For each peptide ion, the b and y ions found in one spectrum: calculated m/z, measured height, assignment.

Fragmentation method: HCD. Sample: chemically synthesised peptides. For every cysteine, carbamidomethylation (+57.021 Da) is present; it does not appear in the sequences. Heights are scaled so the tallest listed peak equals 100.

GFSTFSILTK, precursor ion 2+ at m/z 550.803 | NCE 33
147.113(19) (y1)
205.097(56) (b2)
248.160(31) (y2)
292.129(13) (b3)
354.718(4) (y6 2+)
361.245(30) (y3)
393.177(2) (b4)
405.242(2) (y7 2+)
474.329(10) (y4)
561.361(43) (y5)
708.429(66) (y6)
809.477(38) (y7)
896.509(100) (y8)

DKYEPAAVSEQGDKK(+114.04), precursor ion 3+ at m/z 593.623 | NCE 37
244.129(22) (b2)
261.156(34) (y1)
317.148(12) (b5 2+)
352.666(6) (b6 2+)
388.185(7) (b7 2+)
389.251(44) (y2)
407.193(20) (b3)
504.278(27) (y3)
536.235(47) (b4)
561.299(79) (y4)
633.288(7) (b5)
689.358(18) (y5)
704.325(55) (b6)
775.362(100) (b7)
818.400(18) (y6)
874.430(16) (b8)
905.432(60) (y7)
961.463(8) (b9)
1004.501(9) (y8)
1075.538(5) (y9)

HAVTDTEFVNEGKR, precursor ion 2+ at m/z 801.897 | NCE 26
175.119(14) (y1)
209.103(100) (b2)
308.172(45) (b3)
360.235(13) (y3)
409.219(6) (b4)
524.246(22) (b5)
603.321(14) (y5)
697.849(16) (y12 2+)
702.389(6) (y6)
733.368(23) (y13 2+)
754.337(5) (b7)
849.458(17) (y7)
978.500(14) (y8)
1000.473(5) (b9)
1079.548(30) (y9)
1194.575(17) (y10)
1243.559(6) (b11)
1295.623(51) (y11)
1394.691(50) (y12)
1428.675(3) (b13)
1465.728(11) (y13)